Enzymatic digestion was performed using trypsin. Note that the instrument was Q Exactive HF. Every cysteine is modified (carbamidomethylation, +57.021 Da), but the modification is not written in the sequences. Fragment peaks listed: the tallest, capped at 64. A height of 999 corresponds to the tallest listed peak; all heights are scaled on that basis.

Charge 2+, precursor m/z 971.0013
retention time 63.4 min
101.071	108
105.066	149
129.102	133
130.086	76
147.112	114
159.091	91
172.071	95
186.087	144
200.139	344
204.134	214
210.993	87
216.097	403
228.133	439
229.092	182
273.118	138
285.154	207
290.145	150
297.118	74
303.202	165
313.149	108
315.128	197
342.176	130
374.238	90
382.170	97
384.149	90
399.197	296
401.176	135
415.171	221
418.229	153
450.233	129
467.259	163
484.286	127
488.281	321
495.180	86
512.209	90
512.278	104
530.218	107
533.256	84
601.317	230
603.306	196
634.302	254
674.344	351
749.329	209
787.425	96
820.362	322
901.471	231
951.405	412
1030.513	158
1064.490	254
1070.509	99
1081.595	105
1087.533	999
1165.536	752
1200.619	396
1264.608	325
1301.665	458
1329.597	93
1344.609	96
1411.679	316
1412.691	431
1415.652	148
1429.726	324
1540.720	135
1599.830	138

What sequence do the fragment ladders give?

For the precursor at m/z 971.0013 in charge state 2+, the neutral mass is 1939.988 Da.

With water plus a proton (19.018) as the starting point, the y ladder from the C-terminus reads:
y1 147.112: +128.094 = K
y ion 374.238: +227.126 = maybe A + R, or L/I + N, or Q + V; order not shown
y ion 488.281: +114.043 = N
y ion 603.306: +115.025 = D
y ion 674.344: +71.038 = A
y ion 787.425: +113.081 = L/I
y ion 901.471: +114.046 = N
y ion 1030.513: +129.042 = E
y ion 1087.533: +57.020 = G
y ion 1200.619: +113.086 = L/I
y ion 1301.665: +101.046 = T
y ion 1429.726: +128.061 = Q
y ion 1599.830: +170.104 = maybe A + V, or G + L/I; order not shown
Intact peptide (MH+) less the final y ion: 341.17 = an unread stretch

b series, read from the N-terminus, beginning at a proton (1.007):
b2 228.133: +227.126 = maybe A + R, or L/I + N, or Q + V; order not shown
b3 342.176: +114.043 = N
b4 399.197: +57.021 = G
b5 512.278: +113.081 = L/I

So far the sequence reads <gap 227.126>NGLQTLGENLADN<gap 227.126>K, with masses in place of the unread parts. Any L could be I.

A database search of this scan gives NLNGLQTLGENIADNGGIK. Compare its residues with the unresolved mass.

227.126 Da is NL, whose residues add up to 227.127.
227.126 Da is GGI, whose residues add up to 227.127.
Total: 1939.996 Da calculated, 1939.988 Da from the precursor.

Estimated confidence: 0.99
Peak identities: 101.071: immonium Q, 129.102: y1-18, 130.086: y1-17, 147.112: y1, 172.071: int. NG, 200.139: a2, 228.133: b2, 229.092: int. NGG, 285.154: int. LNG, 342.176: b3, 374.238: y4, 382.170: b4-17, 399.197: b4, 484.286: a5, 488.281: y5, 512.278: b5, 603.306: y6, 674.344: y7, 787.425: y8, 901.471: y9, 1030.513: y10, 1070.509: y11-17, 1087.533: y11, 1200.619: y12, 1301.665: y13, 1412.691: y14-17, 1429.726: y14, 1599.830: y16